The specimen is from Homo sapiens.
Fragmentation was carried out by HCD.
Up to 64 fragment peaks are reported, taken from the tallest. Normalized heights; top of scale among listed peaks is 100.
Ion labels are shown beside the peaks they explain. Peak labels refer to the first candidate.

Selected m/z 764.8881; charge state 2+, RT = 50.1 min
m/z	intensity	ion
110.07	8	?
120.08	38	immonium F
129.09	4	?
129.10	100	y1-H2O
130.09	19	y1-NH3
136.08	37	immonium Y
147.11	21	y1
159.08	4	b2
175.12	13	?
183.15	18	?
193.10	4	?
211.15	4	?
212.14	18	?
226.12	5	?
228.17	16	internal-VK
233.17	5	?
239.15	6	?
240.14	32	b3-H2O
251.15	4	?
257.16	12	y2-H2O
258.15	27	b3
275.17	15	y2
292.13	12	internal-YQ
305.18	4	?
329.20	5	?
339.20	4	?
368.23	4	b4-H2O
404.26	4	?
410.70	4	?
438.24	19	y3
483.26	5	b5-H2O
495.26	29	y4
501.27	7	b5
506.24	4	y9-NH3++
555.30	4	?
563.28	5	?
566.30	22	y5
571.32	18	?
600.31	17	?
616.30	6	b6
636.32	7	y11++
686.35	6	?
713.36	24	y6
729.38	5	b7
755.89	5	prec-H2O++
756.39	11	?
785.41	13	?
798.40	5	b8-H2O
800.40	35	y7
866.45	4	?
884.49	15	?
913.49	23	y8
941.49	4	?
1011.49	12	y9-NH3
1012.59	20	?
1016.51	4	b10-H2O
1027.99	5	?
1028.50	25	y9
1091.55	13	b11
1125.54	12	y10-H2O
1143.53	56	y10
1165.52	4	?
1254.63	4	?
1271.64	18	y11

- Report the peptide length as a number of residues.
  Residue count: 14.

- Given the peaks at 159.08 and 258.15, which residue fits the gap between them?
  Difference 99.07, in line with valine (V) (residue mass 99.07).

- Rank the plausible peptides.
  GTVKDDLSFAGYQK
Confidence: near certain

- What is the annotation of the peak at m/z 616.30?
  What appears at m/z 616.30 is b6, namely the first 6 residues (GTVKDD), charge 1+.

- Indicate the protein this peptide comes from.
  Twinfilin-2 (TWF2, Q6IBS0), residues 123 to 136.